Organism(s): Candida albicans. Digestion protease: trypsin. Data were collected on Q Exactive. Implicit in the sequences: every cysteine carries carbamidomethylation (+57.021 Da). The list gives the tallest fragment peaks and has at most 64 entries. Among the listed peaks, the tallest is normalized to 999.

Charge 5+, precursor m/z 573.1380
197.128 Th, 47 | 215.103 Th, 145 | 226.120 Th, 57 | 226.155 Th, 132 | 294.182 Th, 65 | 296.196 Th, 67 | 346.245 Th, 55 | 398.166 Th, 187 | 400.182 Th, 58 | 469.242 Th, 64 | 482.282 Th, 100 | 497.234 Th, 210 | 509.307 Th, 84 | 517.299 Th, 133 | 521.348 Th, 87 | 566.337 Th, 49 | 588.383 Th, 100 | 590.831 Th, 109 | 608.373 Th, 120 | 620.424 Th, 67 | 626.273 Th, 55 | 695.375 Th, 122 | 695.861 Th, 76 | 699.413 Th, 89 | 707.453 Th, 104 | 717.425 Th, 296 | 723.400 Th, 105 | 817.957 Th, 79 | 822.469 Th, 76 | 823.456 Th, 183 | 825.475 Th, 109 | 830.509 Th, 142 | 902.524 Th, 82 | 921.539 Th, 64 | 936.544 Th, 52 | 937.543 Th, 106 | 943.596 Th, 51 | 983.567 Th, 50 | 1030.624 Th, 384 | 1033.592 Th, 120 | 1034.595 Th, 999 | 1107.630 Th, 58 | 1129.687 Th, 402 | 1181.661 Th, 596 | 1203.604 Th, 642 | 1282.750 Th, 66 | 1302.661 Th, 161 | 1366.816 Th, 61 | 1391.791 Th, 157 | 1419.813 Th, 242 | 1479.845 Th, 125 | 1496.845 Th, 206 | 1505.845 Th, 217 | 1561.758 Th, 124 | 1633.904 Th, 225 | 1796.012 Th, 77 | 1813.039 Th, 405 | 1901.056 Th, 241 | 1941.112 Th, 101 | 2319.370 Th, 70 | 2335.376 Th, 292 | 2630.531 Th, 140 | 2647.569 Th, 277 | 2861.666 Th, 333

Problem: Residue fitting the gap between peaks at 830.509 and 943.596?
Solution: Difference 113.087, in line with leucine or isoleucine (L/I) (residue mass 113.084).

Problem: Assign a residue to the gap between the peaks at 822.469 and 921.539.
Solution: A gap of 99.070 fits valine (V), residue mass 99.068.

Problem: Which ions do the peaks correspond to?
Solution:
m/z 215.103: b2
m/z 296.196: int. PVV
m/z 346.245: y3
m/z 521.348: int. PKPVV
m/z 588.383: y5
m/z 699.413: y6-H2O
m/z 717.425: y6
m/z 723.400: b7
m/z 822.469: b8
m/z 825.475: y15^2+
m/z 830.509: y7
m/z 921.539: b9
m/z 943.596: y8
m/z 1030.624: y9
m/z 1129.687: y10
m/z 1479.845: y13
m/z 1496.845: b14
m/z 1633.904: b15
m/z 1796.012: y16-NH3
m/z 1813.039: y16
m/z 1901.056: b18-H2O
m/z 1941.112: y17
m/z 2335.376: y21
m/z 2630.531: y24-NH3
m/z 2647.569: y24
m/z 2861.666: precursor

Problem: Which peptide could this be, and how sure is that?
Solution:
- DVSPKPVVVKYGLNHVVSLIENKKAK (confidence 99%)

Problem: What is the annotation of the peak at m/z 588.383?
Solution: m/z: 588.383 | Ion: y5 | Description: the last 5 residues (NKKAK), charge 1+

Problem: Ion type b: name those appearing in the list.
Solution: b2, b7, b8, b9, b14 and b15.